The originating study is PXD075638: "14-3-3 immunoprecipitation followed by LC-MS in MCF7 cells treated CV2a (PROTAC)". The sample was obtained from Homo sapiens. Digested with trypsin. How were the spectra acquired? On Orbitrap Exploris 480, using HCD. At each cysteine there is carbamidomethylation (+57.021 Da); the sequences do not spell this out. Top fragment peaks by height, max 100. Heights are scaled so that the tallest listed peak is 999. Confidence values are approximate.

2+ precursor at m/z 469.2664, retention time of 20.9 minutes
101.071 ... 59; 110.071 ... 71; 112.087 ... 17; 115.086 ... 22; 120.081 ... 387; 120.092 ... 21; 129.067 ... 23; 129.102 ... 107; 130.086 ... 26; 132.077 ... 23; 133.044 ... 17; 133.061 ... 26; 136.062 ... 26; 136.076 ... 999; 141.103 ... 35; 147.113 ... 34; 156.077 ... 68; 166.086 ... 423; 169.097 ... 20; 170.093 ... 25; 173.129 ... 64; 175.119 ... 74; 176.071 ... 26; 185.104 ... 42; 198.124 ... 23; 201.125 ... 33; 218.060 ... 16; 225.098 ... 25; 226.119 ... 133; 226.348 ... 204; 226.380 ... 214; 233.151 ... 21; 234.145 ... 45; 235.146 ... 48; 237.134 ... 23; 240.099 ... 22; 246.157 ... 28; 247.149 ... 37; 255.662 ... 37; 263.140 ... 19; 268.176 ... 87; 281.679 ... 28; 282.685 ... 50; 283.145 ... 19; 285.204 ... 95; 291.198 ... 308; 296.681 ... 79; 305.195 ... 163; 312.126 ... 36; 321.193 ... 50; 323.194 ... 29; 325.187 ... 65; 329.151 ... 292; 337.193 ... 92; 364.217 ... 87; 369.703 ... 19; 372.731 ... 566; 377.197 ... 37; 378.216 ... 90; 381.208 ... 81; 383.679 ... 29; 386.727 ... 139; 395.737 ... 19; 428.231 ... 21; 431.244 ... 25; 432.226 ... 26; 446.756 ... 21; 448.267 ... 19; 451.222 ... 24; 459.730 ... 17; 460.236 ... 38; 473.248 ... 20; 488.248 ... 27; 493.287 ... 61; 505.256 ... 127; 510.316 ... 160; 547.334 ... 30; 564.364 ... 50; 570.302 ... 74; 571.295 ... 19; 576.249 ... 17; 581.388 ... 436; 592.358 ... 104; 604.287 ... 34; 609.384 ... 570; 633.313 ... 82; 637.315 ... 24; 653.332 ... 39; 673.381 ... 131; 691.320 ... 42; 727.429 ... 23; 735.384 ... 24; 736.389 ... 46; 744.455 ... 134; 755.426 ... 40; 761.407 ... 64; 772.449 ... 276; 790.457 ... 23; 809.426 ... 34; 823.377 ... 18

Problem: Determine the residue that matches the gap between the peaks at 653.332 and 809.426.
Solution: The spacing of 156.094 matches arginine (R), whose residue mass is 156.101.

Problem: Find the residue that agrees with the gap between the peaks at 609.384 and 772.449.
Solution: A residue mass of 163.063, that of tyrosine (Y), matches the observed gap of 163.065.

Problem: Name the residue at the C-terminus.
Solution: Phenylalanine, F.

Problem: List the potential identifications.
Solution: KRPQVYF
Est. probability: 0.98

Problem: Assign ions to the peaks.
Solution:
m/z 166.09: y1
m/z 329.15: y2
m/z 653.33: y5
m/z 809.43: y6
m/z 285.20: b2
m/z 510.32: b4
m/z 255.66: b4^2
m/z 609.38: b5
m/z 305.20: b5^2
m/z 772.45: b6
m/z 386.73: b6^2
m/z 268.18: b2-NH3
m/z 493.29: b4-NH3
m/z 247.15: b4-NH3^2
m/z 592.36: b5-NH3
m/z 296.68: b5-NH3^2
m/z 755.43: b6-NH3
m/z 378.22: b6-NH3^2
m/z 581.39: a5
m/z 744.46: a6
m/z 198.12: int PQ-CO
m/z 226.12: int PQ
m/z 235.15: int VY-CO
m/z 263.14: int VY
m/z 325.19: int PQV
m/z 488.25: int PQVY
m/z 101.07: imm. Q
m/z 112.09: imm. R-NH3
m/z 120.08: imm. F
m/z 136.08: imm. Y

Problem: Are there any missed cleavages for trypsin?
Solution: 1 skipped, after K1.

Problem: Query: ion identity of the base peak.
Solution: For m/z 136.076, the assignment is imm. Y: the immonium ion of tyrosine.